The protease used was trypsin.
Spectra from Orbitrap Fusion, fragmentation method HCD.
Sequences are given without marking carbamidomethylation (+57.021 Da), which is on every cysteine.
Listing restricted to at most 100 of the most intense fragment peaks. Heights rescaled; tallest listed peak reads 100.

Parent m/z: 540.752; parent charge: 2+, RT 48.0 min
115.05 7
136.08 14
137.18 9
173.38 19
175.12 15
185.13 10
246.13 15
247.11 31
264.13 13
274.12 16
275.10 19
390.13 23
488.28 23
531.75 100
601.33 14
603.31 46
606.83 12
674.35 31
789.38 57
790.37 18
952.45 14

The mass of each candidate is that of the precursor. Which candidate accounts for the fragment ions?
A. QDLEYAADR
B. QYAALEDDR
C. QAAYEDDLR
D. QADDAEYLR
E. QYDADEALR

QYDADEALR (E). b and y ions matched: 2 for A, 3 for B, 2 for C, 2 for D and 6 for E.

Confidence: 99%
Fragment annotation: 175.12 = y1+ | 488.28 = y4+ | 603.31 = y5+ | 674.35 = y6+ | 789.38 = y7+ | 952.45 = y8+ | 274.12 = b2-H2O+ | 275.10 = b2-NH3+ | 390.13 = b3-NH3+ | 264.13 = a2+ | 531.75 = precursor-H2O++ | 136.08 = immonium Y